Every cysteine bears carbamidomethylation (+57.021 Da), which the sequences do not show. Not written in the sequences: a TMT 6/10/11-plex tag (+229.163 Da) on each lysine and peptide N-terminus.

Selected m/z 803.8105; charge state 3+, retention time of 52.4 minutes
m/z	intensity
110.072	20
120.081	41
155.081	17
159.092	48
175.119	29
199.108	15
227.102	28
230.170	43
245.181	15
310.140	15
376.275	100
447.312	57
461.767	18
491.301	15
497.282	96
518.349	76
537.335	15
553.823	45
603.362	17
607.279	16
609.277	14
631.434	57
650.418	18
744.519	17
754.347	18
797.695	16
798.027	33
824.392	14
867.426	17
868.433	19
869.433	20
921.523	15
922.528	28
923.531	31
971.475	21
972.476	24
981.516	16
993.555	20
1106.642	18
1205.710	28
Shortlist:
1) HAVIIDDLVQSGSTLIAAK: firm, 99%
PTMs: only the fixed ones
Chemical formula: C102[13C]8H187N25[15N]2O32
Calculated mass: 2408.4045 Da
Precursor mass error: +2.2 ppm
Share of listed intensity explained: 54%
Backbone bonds with an ion: 10 of 18
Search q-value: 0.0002
Precursor neutral mass: 2408.410 Da
Order taken from the database: H1-V3, I5-D7, Q10-T14
Matched peaks: 376.275 [y1], 447.312 [y2], 518.349 [y3], 631.434 [y4], 744.519 [y5], 537.335 [b3], 650.418 [b4], 993.555 [b7], 497.282 [b7++], 1106.642 [b8], 553.823 [b8++], 1205.710 [b9], 603.362 [b9++], 110.072 [immonium H], 230.170 [cleaved tag]

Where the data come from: Material from Oceanidesulfovibrio marinus was analysed. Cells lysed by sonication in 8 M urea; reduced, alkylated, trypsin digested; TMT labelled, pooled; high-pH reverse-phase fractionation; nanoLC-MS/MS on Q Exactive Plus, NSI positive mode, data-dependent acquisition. Sample details: run type: fraction series; strain: CS1; material: cells. Protease: trypsin. Instrument: Q Exactive Plus (fragmentation by HCD).